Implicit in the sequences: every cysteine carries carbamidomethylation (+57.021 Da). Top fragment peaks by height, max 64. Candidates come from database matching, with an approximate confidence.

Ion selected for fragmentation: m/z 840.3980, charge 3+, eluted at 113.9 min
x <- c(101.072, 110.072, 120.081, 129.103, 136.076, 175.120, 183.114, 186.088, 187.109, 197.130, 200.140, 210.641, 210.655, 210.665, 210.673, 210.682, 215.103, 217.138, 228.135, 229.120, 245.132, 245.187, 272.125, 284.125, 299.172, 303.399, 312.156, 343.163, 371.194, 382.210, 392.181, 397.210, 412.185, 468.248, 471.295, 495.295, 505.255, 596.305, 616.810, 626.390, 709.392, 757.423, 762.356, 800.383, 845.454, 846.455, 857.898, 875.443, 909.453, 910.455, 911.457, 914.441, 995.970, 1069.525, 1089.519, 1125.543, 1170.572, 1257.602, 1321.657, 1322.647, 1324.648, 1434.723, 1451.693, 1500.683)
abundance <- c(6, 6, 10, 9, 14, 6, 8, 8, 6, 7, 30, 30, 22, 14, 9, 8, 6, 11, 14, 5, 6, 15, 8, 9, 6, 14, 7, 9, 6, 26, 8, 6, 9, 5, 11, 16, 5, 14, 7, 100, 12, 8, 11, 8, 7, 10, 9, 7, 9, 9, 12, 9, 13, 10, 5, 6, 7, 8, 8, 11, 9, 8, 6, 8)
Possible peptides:
- AGVDSVYLDVNESTGHLQELCGR | probable, 90%
Mods: only the fixed ones
Molecular formula: C105H167N31O39S
Calculated monoisotopic mass: 2518.1758 Da
Precursor mass error: -1.4 ppm
Bonds covered: 14 of 22
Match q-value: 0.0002
Termini: one end was not made by the enzyme
Stretches of unproven order: A1-V3, S5-V6, N11-E12, G15-H16, Q18-E19, L20-G22
Assignments: a2 = 101.072 | immonium H = 110.072 | immonium Y = 136.076 | y1 = 175.120 | a3 = 200.140 | b3 = 228.135 | int. GVD = 272.125 | b4 = 343.163 | int. LQE = 371.194 | int. YLD = 392.181 | b5-H2O = 412.185 | y4 = 505.255 | y6 = 762.356 | y14 2+ = 800.383 | y15 2+ = 857.898 | y7 = 875.443 | y16 2+ = 914.441 | y17 2+ = 995.970 | y9 = 1069.525 | y10 = 1170.572 | y11 = 1257.602 | y13 = 1500.683

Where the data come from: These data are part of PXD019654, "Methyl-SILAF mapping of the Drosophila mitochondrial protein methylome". In terms of species, the sample is from Drosophila melanogaster. Digest: trypsin. For these spectra the fragmentation method was HCD.